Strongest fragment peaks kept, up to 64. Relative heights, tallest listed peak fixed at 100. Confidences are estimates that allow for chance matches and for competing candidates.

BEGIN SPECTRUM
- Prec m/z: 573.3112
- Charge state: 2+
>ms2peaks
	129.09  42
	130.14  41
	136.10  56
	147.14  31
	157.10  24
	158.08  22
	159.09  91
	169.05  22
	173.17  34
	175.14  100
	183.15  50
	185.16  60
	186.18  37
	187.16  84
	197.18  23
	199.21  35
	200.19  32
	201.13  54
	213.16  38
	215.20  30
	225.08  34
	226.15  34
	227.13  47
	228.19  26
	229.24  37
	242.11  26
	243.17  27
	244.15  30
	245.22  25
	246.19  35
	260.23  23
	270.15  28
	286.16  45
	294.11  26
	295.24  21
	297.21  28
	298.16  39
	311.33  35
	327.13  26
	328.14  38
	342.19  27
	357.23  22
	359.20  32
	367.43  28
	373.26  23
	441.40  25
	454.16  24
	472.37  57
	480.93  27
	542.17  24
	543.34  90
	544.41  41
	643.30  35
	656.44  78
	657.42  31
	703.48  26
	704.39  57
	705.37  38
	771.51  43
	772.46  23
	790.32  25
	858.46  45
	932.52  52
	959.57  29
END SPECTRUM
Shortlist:
* REAWISDIR, 55%
* EVANSTANLVK, 20%
* something unlisted, 25%
More than one peptide fits the precursor and some of the fragments.
Neutral mass: 1144.608 Da
Annotated peaks for the first candidate:
| m/z | ion |
|---|---|
| 175.14 | y1 |
| 159.09 | immonium W |
| 543.34 | b4 |
| 656.44 | b5 |
| 286.16 | b2 |
| 858.46 | b7 |
| 129.09 | a1 |
| 544.41 | b4 isotope |
| 657.42 | b5 isotope |
| 270.15 | y2-H2O |
| 157.10 | y1-H2O |
| 357.23 | b3 |

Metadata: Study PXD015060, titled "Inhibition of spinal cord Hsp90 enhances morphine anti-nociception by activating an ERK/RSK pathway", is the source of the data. The sample under study is from Mus musculus. Sample conditions: material: spinal cord lysate; extract: SDS-PAGE gel slice, in-gel trypsin digest. Instrument: Orbitrap Fusion Lumos. Expect fragment mass errors of up to 0.5 m/z.